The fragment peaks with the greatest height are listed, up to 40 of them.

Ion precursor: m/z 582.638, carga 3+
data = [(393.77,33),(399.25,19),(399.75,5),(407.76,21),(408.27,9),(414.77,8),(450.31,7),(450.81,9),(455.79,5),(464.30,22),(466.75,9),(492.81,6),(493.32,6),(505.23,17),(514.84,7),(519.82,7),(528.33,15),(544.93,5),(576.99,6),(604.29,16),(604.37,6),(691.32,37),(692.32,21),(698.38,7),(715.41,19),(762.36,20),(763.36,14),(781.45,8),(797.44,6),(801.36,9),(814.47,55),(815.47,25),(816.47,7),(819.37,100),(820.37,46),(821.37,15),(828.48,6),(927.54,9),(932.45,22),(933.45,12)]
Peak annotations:
  505.23 y4
  604.29 y5 +V
  691.32 y6 +S
  762.36 y7 +A
  819.37 y8 +G
  932.45 y9 +I
  466.75 y9^2+
  715.41 b6
  814.47 b7 +V
  407.76 b7^2+
  927.54 b8 +I
  464.30 b8^2+
  492.81 b9^2+ +G
  528.33 b10^2+ +A
  698.38 b6-NH3
  797.44 b7-NH3
  801.36 y8-H2O or y15-NH3^2+
  692.32 y6 13C
  815.47 b7 13C
  820.37 y8 13C
  933.45 y9 13C
Candidate: KKLNCQVIGASVDSHF (prob. 0.90)
PTMs: none
Elemental formula: C76H124N22O23S
Backbone bonds with an ion: 7 of 15
Source protein: Peroxiredoxin-1 (PRDX1, Q06830)
Location: 67-82
Observed mass: 1744.892 Da

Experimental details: Derived from Homo sapiens. Proteogenomic atlas of the healthy human neural retina, combining long-read RNA sequencing, whole-genome sequencing and shotgun proteomics to find novel transcript and protein isoforms. Neural retina from three donors without visual impairment was digested with several proteases to maximise coverage and searched against a custom database of predicted novel open reading frames. Sample conditions: material: neural retina; clinical group: healthy (no visual impairment). The sample was digested using chymotrypsin. Acquired on timsTOF Pro 2. Fragment m/z values are accurate only to about 0.5.